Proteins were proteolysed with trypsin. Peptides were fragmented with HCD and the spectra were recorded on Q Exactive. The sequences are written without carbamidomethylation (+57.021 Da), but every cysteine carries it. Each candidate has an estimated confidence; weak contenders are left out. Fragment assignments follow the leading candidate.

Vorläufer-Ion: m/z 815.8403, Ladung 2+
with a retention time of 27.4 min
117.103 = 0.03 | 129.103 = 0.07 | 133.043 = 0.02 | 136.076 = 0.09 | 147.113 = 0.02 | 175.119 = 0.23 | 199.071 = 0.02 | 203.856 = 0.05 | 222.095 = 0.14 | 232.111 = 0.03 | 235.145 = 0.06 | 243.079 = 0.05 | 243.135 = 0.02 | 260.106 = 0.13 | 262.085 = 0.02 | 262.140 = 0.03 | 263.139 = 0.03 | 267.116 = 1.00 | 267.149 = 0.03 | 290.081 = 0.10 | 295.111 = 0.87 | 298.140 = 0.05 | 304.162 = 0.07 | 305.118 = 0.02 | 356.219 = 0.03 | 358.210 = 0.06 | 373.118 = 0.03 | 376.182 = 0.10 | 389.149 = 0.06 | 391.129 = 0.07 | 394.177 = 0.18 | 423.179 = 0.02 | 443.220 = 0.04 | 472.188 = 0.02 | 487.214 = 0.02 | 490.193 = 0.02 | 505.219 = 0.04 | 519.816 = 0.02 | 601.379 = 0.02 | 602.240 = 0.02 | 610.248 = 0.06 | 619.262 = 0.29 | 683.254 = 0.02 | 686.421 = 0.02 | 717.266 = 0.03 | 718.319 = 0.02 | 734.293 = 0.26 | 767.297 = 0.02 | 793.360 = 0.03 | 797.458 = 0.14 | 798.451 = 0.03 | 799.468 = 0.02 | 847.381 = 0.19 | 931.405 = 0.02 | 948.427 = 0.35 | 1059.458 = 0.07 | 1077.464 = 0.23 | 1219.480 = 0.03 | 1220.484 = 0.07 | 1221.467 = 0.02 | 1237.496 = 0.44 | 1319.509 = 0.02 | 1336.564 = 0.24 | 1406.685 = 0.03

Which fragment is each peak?
y1 +K = 147.11, y2 +D = 262.14, y3 +N = 376.18, y4 +E = 505.22, y5 +N = 619.26, y6 +D = 734.29, y7 +I = 847.38, y8 +T = 948.43, y9 +E = 1077.46, y10 +C = 1237.50, y11 +V = 1336.56, b2 +MY = 295.11, b3 +V = 394.18, b5 +CE = 683.25, y1-H2O = 129.10, y4-H2O = 487.21, y5-NH3 = 602.24, y6-NH3 = 717.27, y8-NH3 = 931.41, y9-H2O = 1059.46, y10-H2O = 1219.48, y10-NH3 = 1220.48, y10-H2O++ = 610.25, a2 = 267.12, internal-VC-CO = 232.11, internal-YV-CO = 235.15, internal-VC = 260.11, internal-CE-CO = 262.09, internal-YV = 263.14, internal-CE = 290.08, internal-CET-H2O = 373.12, internal-VCE = 389.15, internal-CET = 391.13, internal-VCET = 490.19, immonium C(cam) = 133.04, immonium Y = 136.08

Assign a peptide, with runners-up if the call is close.
MYVCETIDNENDK, very high